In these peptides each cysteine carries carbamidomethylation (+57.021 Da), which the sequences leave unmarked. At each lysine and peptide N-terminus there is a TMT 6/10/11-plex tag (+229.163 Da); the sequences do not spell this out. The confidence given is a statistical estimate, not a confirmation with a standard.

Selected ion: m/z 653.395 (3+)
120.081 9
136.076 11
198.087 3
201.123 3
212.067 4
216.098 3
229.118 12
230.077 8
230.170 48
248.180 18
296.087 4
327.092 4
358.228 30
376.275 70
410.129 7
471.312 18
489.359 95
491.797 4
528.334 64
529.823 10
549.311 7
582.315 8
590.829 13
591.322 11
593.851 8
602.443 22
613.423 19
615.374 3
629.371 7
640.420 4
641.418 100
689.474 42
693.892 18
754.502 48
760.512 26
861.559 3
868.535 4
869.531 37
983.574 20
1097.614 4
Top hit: QLGIIDNNTASILK 99%
Modifications: only the fixed ones | Chemical formula: C81[13C]8H154N20[15N]2O26 | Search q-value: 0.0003 | Protein match: Dystonin (DST, Q03001) | Protein positions: 1915-1928 | Protein's organism: Homo sapiens | Neutral mass: 1957.163 Da | Residues the ladder does not order: none
Marked peaks:
- 376.28: y1
- 489.36: y2
- 602.44: y3
- 689.47: y4
- 760.51: y5
- 861.56: y6
- 358.23: b1
- 471.31: b2
- 528.33: b3
- 641.42: b4
- 754.50: b5
- 869.53: b6
- 983.57: b7
- 1097.61: b8
- 613.42: a4
- 198.09: NT-H2O internal
- 201.12: SI internal
- 216.10: NT internal
- 229.12: ID internal
- 230.08: DN internal
- 230.17: intact tag

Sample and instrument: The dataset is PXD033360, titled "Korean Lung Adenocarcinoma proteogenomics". Species: Homo sapiens. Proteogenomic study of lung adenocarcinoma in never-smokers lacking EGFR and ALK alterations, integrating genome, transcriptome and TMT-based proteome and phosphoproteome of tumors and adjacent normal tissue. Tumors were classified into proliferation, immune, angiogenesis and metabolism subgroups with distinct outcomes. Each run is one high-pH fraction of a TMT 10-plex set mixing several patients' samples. Sample conditions: material: lung tissue; clinical group: never-smoker lung adenocarcinoma without EGFR or ALK alteration; extract: tryptic peptides, high-pH reversed-phase fraction, global proteome; fraction: 12. Digestion enzyme: trypsin. Peptides were fragmented with HCD and the spectra were recorded on Q Exactive.